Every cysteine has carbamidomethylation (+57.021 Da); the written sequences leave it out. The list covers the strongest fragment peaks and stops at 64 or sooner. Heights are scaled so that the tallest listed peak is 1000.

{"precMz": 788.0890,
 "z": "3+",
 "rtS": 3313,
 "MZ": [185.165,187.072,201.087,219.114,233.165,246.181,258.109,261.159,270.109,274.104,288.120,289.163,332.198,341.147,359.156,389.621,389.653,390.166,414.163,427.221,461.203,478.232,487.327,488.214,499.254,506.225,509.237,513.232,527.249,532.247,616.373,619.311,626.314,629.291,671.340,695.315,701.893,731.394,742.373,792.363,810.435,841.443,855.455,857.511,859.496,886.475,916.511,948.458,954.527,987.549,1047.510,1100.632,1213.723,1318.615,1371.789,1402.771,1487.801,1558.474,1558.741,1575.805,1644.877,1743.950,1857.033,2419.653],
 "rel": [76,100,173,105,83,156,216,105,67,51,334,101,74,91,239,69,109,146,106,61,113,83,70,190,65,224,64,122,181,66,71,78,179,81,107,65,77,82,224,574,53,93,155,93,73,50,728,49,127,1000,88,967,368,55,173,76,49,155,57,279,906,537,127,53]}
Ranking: {"TGEAFIVGTDGTIIAGKDEQIVK": 0.99}
Theoretical neutral mass: 2361.2428 Da
Precursor mass error: +1.0 ppm
Share of listed intensity explained: 65%
Neutral mass: 2361.245 Da
Residues whose order the peaks leave open: T1-E3, G8-D10, G11-T12, Q20-I21, V22-K23
Fragment ions: 187.072 GE internal, 201.087 EA internal, 219.114 AF internal, 233.165 FI-28 internal, 246.181 y2, 258.109 EQ internal, 261.159 FI internal, 270.109 b3-18, 274.104 GTD internal, 288.120 b3, 332.198 AFI internal, 341.147 b4-18, 359.156 b4, 478.232 a5, 487.327 y4, 488.214 b5-18, 506.225 b5, 616.373 y5, 619.311 b6, 731.394 y6, 859.496 y7, 916.511 y8, 987.549 y9, 1100.632 y10, 1213.723 y11, 1371.789 y13, 1644.877 y16, 1743.950 y17, 1857.033 y18

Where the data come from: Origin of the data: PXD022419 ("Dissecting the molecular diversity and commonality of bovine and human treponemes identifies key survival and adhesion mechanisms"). Experimental condition: organism: Treponema phagedenis; material: cell pellet. The sample was digested using trypsin. Acquisition instrument: Q Exactive.